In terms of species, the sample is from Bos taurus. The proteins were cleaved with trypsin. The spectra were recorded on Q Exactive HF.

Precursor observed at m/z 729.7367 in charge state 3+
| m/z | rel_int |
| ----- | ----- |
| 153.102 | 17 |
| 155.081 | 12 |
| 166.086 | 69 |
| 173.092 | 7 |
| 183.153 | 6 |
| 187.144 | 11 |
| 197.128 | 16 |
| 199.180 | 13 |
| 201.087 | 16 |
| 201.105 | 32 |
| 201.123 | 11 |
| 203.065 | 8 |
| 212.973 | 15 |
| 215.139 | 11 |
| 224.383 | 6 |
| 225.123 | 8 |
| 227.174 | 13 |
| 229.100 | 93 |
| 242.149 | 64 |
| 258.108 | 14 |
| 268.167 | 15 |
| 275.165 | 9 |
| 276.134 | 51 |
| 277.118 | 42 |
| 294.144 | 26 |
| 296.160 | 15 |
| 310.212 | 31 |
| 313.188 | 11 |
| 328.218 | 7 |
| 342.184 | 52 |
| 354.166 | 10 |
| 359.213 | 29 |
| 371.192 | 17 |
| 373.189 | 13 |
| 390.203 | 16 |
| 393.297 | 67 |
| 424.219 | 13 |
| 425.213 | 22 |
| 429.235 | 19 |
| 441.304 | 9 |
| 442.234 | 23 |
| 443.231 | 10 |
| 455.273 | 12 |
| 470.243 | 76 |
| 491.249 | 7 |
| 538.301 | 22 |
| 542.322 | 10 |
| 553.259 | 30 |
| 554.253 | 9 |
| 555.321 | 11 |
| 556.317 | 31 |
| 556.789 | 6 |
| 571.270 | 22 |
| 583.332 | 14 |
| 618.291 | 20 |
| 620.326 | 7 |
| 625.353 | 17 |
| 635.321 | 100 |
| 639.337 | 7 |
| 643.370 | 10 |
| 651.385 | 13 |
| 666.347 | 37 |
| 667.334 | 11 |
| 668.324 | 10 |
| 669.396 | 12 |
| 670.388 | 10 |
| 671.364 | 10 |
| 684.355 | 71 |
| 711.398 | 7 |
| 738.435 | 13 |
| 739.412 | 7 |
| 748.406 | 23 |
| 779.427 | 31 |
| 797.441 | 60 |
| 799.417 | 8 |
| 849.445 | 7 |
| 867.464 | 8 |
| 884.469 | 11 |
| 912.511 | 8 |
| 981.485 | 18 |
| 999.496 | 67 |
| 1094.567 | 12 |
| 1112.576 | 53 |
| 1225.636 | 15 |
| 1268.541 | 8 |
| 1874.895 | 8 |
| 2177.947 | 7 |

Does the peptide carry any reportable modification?
No, nothing to report.

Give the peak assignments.
166.086	y1
294.144	y2
635.321	y5
748.406	y6
849.445	y7
201.087	b2
442.234	b4
571.270	b5
684.355	b6
797.441	b7
884.469	b8
999.496	b9
1112.576	b10
276.134	y2-H2O
277.118	y2-NH3
390.203	y3-NH3
618.291	y5-NH3
296.160	b3-H2O
424.219	b4-H2O
553.259	b5-H2O
666.347	b6-H2O
667.334	b6-NH3
779.427	b7-H2O
981.485	b9-H2O
1094.567	b10-H2O
173.092	a2
187.144	int(IT-CO)
197.128	int(IT-H2O)
199.180	int(LL-CO)
201.105	int(PM-CO)
201.123	int(LS)
203.065	int(SD)
215.139	int(IT)
227.174	int(LL)
229.100	int(PM)
242.149	int(LQ)
258.108	int(QE)
313.188	int(ALQ)
342.184	int(LPM)
371.192	int(LQE)
373.189	int(MLQ)
429.235	int(LLSD)
441.304	int(IIIT)
443.231	int(TLPM)
470.243	int(PMLQ)

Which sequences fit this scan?
EALQELLSDIIITLPMLQF
Probability: 99%

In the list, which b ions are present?
b2, b4, b5, b6, b7, b8, b9 and b10.